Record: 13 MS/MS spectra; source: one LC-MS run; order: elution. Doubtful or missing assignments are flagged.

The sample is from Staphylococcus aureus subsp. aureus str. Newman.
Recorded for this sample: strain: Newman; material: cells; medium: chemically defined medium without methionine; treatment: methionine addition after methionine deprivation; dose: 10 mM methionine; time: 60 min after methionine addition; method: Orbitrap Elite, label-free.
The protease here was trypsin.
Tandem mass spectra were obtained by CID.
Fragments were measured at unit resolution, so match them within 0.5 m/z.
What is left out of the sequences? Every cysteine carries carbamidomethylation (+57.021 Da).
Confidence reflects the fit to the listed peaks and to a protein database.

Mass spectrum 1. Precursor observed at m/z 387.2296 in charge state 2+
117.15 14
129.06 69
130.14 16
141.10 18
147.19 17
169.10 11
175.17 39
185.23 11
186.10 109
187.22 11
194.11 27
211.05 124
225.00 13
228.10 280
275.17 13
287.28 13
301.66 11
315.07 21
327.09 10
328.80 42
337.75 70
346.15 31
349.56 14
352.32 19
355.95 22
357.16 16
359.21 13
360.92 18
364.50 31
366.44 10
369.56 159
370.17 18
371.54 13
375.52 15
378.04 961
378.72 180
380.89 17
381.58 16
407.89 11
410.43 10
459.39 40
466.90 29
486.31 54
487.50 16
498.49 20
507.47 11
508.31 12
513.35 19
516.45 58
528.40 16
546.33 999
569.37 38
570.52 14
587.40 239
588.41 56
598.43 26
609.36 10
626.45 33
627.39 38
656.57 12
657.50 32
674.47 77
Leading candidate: VQSLAQK
Certainty: 99%
Alternatives: none in contention
Peaks accounted for: y3 (346.15), y4 (459.39), y5 (546.33), y6 (674.47), y6++ (337.75), b2 (228.10), b3 (315.07), b6 (627.39), y1-H2O (129.06), y6-NH3 (657.50), b2-NH3 (211.05), parent-H2O++ (378.04)

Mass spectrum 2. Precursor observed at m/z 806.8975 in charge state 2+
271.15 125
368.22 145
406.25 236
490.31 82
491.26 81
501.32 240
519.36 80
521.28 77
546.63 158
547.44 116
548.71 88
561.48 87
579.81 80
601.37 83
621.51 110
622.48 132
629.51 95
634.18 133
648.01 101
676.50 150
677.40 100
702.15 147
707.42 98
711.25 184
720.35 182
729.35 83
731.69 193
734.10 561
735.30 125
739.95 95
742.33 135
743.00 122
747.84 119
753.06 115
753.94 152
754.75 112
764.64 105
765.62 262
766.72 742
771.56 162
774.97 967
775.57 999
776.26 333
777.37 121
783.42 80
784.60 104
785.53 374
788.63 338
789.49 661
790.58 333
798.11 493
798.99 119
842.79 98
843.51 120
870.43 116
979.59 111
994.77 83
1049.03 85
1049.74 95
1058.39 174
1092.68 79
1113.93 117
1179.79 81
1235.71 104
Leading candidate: NRDDNNIHLM(ox)NLK
Certainty: 50%
Alternatives: NRDDNNIHLM(ox)NIK (confidence 50%)
The I/L forms fit the peaks equally well.
Peaks accounted for (best match): y4 (521.28), y6 (771.56), b2 (271.15), b4 (501.32), b6 (729.35), b8 (979.59), b9 (1092.68), b12++ (734.10), b3-H2O (368.22), b6-H2O (711.25), parent-H2O++ (798.11)

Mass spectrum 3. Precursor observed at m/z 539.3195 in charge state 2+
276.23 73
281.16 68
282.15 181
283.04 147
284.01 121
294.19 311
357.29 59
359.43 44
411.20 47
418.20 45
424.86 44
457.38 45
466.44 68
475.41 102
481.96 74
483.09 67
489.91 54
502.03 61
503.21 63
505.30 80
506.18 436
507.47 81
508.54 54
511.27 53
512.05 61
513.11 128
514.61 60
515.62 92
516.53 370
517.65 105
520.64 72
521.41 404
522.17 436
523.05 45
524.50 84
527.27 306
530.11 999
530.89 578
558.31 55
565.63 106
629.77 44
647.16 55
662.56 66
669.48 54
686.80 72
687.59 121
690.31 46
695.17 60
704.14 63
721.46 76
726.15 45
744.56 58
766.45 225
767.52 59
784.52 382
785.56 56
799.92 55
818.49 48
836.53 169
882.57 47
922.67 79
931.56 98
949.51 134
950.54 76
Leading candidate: KLDAIKDFK
Certainty: 98%
Alternatives: none in contention
Peaks accounted for: y2 (294.19), y6 (721.46), y7 (836.53), y8 (949.51), y8++ (475.41), b3 (357.29), b6 (669.48), b7 (784.52), b8 (931.56), y2-H2O (276.23), y7-H2O (818.49), b4-NH3 (411.20), b7-H2O (766.45), parent-H2O++ (530.11), b7 isotope (785.56), y8 isotope (950.54)

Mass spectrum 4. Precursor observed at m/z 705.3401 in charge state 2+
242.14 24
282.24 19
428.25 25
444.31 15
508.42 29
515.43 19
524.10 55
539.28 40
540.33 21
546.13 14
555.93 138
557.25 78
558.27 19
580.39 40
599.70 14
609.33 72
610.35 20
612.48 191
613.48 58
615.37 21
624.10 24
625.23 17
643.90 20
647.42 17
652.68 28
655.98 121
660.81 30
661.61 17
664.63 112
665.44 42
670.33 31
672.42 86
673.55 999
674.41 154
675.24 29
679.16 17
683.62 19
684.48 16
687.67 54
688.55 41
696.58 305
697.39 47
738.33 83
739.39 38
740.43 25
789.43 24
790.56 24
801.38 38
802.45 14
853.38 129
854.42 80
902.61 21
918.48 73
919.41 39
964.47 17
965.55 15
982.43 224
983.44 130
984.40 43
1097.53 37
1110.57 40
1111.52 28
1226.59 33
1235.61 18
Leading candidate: VSLKEDETWM(ox)R
Certainty: 99%
Alternatives: none in contention
Peaks accounted for: y4 (609.33), y5 (738.33), y6 (853.38), y7 (982.43), y8 (1110.57), y8++ (555.93), y9++ (612.48), y10++ (655.98), b4 (428.25), b5 (557.25), b6 (672.42), b7 (801.38), b8 (902.61), b10 (1235.61), y7-H2O (964.47), b3-H2O (282.24), b5-H2O (539.28), parent-H2O++ (696.58), b5 isotope (558.27), y4 isotope (610.35), y5 isotope (739.39), b7 isotope (802.45), y6 isotope (854.42), y7 isotope (983.44), y8 isotope (1111.52)

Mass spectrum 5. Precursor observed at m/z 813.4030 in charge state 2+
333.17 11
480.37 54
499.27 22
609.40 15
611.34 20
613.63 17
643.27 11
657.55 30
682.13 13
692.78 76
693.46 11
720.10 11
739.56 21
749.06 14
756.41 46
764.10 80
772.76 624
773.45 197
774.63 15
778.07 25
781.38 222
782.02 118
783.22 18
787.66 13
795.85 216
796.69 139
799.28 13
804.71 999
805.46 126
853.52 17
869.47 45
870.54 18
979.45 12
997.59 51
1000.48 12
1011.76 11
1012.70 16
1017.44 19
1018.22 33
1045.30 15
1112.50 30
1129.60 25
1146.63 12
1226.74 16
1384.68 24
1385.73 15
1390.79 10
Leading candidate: QIASNDKLM(ox)EFGTR
Certainty: 99%
Alternatives: none in contention
Peaks accounted for: y4 (480.37), y6 (756.41), y7 (869.47), y8 (997.59), y8++ (499.27), y9 (1112.50), y11++ (657.55), y12 (1384.68), y12++ (692.78), b10 (1146.63), b6-H2O (611.34), b7-H2O (739.56), b10-NH3 (1129.60), parent-H2O++ (804.71), y12 isotope (1385.73)

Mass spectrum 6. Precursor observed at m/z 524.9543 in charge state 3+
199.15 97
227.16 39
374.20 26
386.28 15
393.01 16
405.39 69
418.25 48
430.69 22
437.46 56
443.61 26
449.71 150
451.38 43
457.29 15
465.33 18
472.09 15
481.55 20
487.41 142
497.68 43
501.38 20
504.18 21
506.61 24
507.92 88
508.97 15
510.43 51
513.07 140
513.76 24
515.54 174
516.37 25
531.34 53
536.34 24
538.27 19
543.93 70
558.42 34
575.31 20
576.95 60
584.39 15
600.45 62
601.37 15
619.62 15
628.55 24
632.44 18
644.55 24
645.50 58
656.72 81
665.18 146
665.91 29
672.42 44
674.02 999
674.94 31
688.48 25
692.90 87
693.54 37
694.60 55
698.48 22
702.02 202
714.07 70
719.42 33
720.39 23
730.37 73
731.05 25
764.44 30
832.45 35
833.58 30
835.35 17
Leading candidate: LIGHDIDHNALLNK
Certainty: 99%
Alternatives: none in contention
Peaks accounted for: y3 (374.20), y4 (487.41), y5 (558.42), y6 (672.42), y7++ (405.39), y10++ (576.95), y11++ (645.50), y12++ (674.02), y12+++ (449.71), y13++ (730.37), b2 (227.16), b5 (536.34), b7 (764.44), b8++ (451.38), b10++ (543.93), b11++ (600.45), b12++ (656.72), b13++ (714.07), a2 (199.15), y12-H2O++ or y12-NH3++ (665.18)

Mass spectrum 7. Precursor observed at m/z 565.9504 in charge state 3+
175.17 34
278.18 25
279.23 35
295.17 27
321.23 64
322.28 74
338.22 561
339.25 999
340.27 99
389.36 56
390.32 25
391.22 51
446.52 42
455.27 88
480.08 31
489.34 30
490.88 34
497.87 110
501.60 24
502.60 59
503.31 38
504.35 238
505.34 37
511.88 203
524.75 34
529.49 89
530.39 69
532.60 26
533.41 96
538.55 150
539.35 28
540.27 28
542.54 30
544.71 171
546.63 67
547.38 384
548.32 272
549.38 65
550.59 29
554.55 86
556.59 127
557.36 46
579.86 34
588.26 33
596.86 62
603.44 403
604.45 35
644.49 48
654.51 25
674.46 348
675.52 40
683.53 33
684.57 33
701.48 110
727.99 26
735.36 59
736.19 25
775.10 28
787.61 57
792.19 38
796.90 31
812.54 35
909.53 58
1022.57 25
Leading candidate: M(ox)FNEKDQLAVDTLR
Certainty: 99%
Alternatives: none in contention
Peaks accounted for: y1 (175.17), y3 (389.36), y4 (504.35), y5 (603.44), y6 (674.46), y7 (787.61), y10++ (579.86), y11++ (644.49), y12++ (701.48), y13++ (775.10), b2 (295.17), b7 (909.53), b7++ (455.27), b8 (1022.57), b8++ (511.88), b9++ (547.38), b10++ (596.86), b11++ (654.51), b9-H2O++ or b4 (538.55), y4 isotope (505.34), y5 isotope (604.45), y6 isotope (675.52)

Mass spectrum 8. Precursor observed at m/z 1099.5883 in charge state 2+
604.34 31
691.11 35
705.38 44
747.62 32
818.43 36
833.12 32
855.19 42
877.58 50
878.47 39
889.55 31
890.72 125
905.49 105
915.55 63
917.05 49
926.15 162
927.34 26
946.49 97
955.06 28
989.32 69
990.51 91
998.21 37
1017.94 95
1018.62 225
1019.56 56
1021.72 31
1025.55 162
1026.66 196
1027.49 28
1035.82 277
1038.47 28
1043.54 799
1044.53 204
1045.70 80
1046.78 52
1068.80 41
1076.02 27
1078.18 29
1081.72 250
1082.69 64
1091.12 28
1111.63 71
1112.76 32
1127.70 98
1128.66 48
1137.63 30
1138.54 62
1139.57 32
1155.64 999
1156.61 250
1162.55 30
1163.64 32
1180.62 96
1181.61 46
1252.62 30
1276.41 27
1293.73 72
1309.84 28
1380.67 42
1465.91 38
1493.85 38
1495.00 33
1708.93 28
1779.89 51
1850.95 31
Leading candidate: RSGLNYTILHPGALTNAAGSGK
Certainty: 99%
Alternatives: none in contention
Peaks accounted for: y7 (604.34), y8 (705.38), y9 (818.43), y10 (889.55), y11 (946.49), y12 (1043.54), y13 (1180.62), y14 (1293.73), y21++ (1021.72), b8 (905.49), b9 (1018.62), b10 (1155.64), b11 (1252.62), b12 (1309.84), b13 (1380.67), b14 (1493.85), b16 (1708.93), b17 (1779.89), b17++ (890.72), b18 (1850.95), b18++ (926.15), y12-H2O (1025.55), y13-H2O (1162.55), y13-NH3 (1163.64), b10-H2O (1137.63), b10-NH3 (1138.54), a8 (877.58), a9 (990.51), a10 (1127.70), a14 (1465.91), b21++ or y12-NH3 (1026.66), b9 isotope (1019.56), y12 isotope (1044.53), b10-NH3 isotope (1139.57), b10 isotope (1156.61), y13 isotope (1181.61), b14 isotope (1495.00)

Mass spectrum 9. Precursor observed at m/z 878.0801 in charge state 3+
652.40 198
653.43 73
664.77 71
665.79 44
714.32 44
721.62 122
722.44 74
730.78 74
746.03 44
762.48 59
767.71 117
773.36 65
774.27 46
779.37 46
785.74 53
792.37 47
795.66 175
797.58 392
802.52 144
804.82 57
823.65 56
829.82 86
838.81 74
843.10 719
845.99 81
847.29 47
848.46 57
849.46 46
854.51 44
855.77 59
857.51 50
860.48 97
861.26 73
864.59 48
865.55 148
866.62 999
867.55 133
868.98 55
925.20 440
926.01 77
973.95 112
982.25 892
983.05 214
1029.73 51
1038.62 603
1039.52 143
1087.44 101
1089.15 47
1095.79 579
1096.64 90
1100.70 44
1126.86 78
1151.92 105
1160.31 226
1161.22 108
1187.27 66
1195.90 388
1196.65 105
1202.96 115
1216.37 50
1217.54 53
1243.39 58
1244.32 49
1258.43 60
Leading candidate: ELAENLNVCFNCDHHIALTAYK
Certainty: 99%
Alternatives: none in contention
Peaks accounted for: y7 (779.37), y13++ (795.66), y15++ (925.20), y16++ (982.25), y17++ (1038.62), y18++ (1095.79), y19++ (1160.31), y20++ (1195.90), y20+++ (797.58), b6-H2O (652.40), b8-H2O (865.55), b6-H2O isotope (653.43)

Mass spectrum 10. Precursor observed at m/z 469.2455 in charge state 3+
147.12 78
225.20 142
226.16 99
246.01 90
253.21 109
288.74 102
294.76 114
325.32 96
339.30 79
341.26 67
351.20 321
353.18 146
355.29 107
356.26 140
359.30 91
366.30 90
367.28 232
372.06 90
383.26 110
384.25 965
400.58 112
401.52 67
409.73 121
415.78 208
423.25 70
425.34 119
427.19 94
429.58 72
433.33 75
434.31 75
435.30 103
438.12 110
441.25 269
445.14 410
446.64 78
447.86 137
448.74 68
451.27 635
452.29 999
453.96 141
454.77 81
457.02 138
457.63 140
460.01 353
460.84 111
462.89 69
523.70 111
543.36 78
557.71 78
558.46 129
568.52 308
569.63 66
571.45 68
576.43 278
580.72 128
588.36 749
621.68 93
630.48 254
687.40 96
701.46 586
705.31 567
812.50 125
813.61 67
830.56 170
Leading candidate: EM(ox)SVLELNDLVK
Certainty: 99%
Alternatives: none in contention
Peaks accounted for: y1 (147.12), y3 (359.30), y5 (588.36), y5++ (294.76), y6 (701.46), y6++ (351.20), y7 (830.56), y7++ (415.78), b5 (576.43), b6 (705.31), b6++ (353.18), b7++ (409.73), b10++ (580.72), y3-H2O (341.26), y7-H2O (812.50), b4-H2O (445.14), y7-H2O isotope (813.61)

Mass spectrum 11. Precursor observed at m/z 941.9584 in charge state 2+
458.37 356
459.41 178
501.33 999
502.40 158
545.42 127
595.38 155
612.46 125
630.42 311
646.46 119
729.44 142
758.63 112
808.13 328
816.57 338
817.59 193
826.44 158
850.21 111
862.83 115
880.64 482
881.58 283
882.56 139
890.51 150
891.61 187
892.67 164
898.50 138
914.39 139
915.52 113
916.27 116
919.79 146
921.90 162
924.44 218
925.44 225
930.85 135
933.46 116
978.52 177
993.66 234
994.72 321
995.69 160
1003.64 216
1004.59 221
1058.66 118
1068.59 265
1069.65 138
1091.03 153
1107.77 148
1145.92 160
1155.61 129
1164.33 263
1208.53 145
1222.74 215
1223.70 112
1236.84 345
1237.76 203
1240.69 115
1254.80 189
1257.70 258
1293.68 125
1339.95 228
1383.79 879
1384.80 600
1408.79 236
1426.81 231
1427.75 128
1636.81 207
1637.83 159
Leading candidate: DAFQEADILSM(ox)TSPITK
Certainty: 90%
Alternatives: none in contention
Peaks accounted for: y4 (458.37), y5 (545.42), y6 (646.46), y8 (880.64), y9 (993.66), b8 (890.51), b9 (1003.64), b13-NH3 (1408.79), y8 isotope (881.58)

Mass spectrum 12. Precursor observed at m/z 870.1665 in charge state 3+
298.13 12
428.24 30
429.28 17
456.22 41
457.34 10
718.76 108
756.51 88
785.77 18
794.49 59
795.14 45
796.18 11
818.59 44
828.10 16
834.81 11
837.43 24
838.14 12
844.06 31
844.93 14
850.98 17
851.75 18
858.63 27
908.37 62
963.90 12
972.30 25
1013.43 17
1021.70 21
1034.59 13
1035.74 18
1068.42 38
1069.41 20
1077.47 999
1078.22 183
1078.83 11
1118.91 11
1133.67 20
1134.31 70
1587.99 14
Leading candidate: VGNALPLQNIPVGTVVHNIELKPGK selected as M+1
Certainty: 90%
Alternatives: none in contention
Peaks accounted for: y15 (1587.99), y15++ (794.49), y17++ (908.37), y18++ (972.30), y20++ (1077.47), y20+++ (718.76), y21+++ (756.51)

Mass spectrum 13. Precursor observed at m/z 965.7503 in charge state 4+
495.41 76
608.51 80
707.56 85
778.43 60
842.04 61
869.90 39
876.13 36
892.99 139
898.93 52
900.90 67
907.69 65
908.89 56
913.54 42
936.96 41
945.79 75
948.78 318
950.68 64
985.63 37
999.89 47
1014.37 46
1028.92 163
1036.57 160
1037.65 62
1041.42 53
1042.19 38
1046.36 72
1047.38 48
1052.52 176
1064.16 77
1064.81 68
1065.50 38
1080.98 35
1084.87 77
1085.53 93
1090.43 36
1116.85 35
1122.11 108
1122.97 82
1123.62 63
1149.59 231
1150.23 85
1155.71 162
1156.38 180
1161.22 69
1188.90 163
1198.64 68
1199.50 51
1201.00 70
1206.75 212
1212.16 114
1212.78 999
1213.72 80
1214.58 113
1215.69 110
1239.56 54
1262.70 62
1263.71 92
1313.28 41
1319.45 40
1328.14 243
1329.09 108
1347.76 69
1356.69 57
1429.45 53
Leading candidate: IIAVTQLTSTTEDMLRHEQNIQTSIEEAVLNYAK
Certainty: 90%
Alternatives: none in contention
Peaks accounted for: y4 (495.41), y5 (608.51), y6 (707.56), y7 (778.43), y8 (907.69), y9 (1036.57), y30+++ (1155.71), y32+++ (1212.16), b10 (1028.92), b19++ (1084.87), y10 or y30-H2O+++ (1149.59), y9 isotope (1037.65)